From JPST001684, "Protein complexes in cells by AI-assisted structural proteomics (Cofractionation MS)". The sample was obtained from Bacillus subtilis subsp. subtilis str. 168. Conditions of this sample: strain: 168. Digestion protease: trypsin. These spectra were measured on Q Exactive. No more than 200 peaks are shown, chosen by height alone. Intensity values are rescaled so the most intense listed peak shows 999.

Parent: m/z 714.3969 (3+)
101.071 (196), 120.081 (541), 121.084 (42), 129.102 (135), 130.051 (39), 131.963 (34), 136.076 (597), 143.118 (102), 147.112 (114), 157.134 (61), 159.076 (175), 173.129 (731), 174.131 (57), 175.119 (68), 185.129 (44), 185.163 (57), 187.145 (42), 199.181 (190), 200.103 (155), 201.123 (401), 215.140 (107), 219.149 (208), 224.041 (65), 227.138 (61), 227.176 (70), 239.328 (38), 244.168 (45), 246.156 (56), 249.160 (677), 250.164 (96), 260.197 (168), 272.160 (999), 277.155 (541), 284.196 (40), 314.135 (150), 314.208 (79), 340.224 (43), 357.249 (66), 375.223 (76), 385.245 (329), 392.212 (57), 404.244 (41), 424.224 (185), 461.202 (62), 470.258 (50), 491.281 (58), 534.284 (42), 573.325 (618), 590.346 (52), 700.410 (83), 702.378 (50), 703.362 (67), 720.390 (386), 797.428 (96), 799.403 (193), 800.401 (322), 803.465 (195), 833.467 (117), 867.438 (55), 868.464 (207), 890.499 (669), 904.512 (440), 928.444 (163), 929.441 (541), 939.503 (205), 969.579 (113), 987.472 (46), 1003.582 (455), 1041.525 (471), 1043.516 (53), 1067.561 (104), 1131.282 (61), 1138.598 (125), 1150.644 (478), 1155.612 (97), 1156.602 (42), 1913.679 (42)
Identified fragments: y1 +K at 147.112, y2 +L at 260.197, y3 +D at 375.223, y5 +PT at 573.325, y6 +F at 720.390, y7 +L at 833.467, y8 +G at 890.499, y9 +L at 1003.582, b2 +TV at 201.123, b3 +L at 314.208, b7 at 797.428, b8 +A at 868.464, b9 +A at 939.503, b9(2+) at 470.258, b10 +Q at 1067.561, b10(2+) at 534.284, b11 +A at 1138.598, y1-18 at 129.102, y6-18 at 702.378, y6-17 at 703.362, a2 at 173.129, internal-LGL at 284.196, internal-PTD at 314.135, internal-FPTD at 461.202, Imm-Q at 101.071, Imm-F at 120.081, Imm-F M+1 at 121.084, a2 M+1 at 174.131
Proposed peptides:
#1 TVLFHQAAAQALGLFPTDLK 0.99
Modified residues: none
Theoretical neutral mass: 2140.1681 Da
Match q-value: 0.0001
Protein's organism: Bacillus subtilis
Observed mass: 2140.169 Da
Order not shown by the fragments: T1-V2, F4-A7, P16-T17